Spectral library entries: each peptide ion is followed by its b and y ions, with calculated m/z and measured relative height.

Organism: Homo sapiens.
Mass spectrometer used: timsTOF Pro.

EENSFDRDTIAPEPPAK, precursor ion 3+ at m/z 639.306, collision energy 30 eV
315.203  81 y(3)
319.679  52 y(6)²⁺
412.255  17 y(4)
607.236  39 b(5)
638.351  75 y(6)
639.784  95 b(11)²⁺
709.388  43 y(7)
752.831  89 b(13)²⁺
772.391  89 y(14)²⁺
801.358  100 b(14)²⁺
822.472  31 y(8)
829.413  60 y(15)²⁺
893.934  57 y(16)²⁺
1094.438  39 b(9)
1309.675  40 y(12)

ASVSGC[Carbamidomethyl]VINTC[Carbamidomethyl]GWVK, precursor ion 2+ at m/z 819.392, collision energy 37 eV
246.181  46 y(2)
345.177  97 b(4)
432.261  66 y(3)
489.282  59 y(4)
562.229  100 b(6)
649.313  85 y(5)
661.297  62 b(7)
750.360  46 y(6)
774.381  65 b(8)
864.403  60 y(7)
977.487  31 y(8)
989.472  54 b(10)
1076.556  34 y(9)
1236.586  37 y(10)
1293.608  41 y(11)
1380.640  65 y(12)

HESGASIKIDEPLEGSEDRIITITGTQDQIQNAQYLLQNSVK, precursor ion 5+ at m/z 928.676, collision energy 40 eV
267.109  36 b(2)
354.141  70 b(3)
447.256  71 y(4)
546.806  66 y(9)²⁺
569.231  54 b(6)
575.315  31 y(5)
584.286  72 b(11)²⁺
682.315  64 b(7)
688.399  20 y(6)
703.375  89 y(12)²⁺
801.483  100 y(7)
810.410  18 b(8)
945.489  68 y(16)²⁺
964.546  46 y(8)
1092.605  54 y(9)
1163.642  75 y(10)
1189.595  46 b(22)²⁺
1277.685  48 y(11)
1295.198  19 y(23)²⁺

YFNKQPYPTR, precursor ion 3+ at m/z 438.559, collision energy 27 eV
373.219  40 y(3)
502.270  45 y(8)²⁺
536.283  71 y(4)
553.277  61 b(4)
633.336  100 y(5)
681.336  8 b(5)
761.394  41 y(6)